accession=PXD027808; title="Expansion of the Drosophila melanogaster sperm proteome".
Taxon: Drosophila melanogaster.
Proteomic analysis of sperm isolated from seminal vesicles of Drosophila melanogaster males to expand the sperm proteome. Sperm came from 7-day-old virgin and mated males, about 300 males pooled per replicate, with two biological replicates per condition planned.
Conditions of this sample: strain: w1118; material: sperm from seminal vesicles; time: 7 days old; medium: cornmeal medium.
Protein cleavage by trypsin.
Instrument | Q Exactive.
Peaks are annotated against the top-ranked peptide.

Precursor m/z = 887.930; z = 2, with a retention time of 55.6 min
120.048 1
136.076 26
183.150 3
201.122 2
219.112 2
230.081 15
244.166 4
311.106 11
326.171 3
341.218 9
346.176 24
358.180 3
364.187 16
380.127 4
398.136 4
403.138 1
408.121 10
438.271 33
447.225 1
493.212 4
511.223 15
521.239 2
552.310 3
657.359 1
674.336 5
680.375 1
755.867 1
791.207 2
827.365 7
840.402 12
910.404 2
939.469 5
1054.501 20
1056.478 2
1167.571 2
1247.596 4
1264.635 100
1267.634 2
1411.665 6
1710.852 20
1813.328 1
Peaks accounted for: 244.166 is y2+ +PK, 341.218 is y3+ +P, 438.271 is y4+ +P, 552.310 is y5+ +N, 680.375 is y6+ +Q, 840.402 is y7+ +C[Carbamidomethyl], 939.469 is y8+ +V, 1054.501 is y9+ +D, 1167.571 is y10+ +I, 1264.635 is y11+ +P, 1411.665 is y12+ +M[Oxidation], 201.122 is b2+ +LS, 364.187 is b3+ +Y, 511.223 is b4+ +M[Oxidation], 1247.596 is y11-NH3+, 346.176 is b3-H2O+, 447.225 is b4-CH4SO+, 493.212 is b4-H2O+, 657.359 is b6-CH4SO+, 311.106 is int. YM[Oxidation], 326.171 is int. PID, 358.180 is int. M[Oxidation]PI, 380.127 is int. SYM[Oxidation]-H2O, 398.136 is int. SYM[Oxidation], 403.138 is int. C[Carbamidomethyl]QN, 521.239 is int. YM[Oxidation]PI, 136.076 is immonium Y
Top hit: LSYM[Oxidation]PIDVC[Carbamidomethyl]QNPPPK
Match confidence: confident, 99%
Other possibilities: none
Molecular formula: C78H123N19O24S2
Calculated mass: 1773.8430 Da
Intensity explained: 81%
From protein: GH14048p (anon-WO0140519.212, Q9VE97)
Residues: 179-193
Protein's organism: Drosophila melanogaster
Stretches of unproven order: L1-S2, P14-K15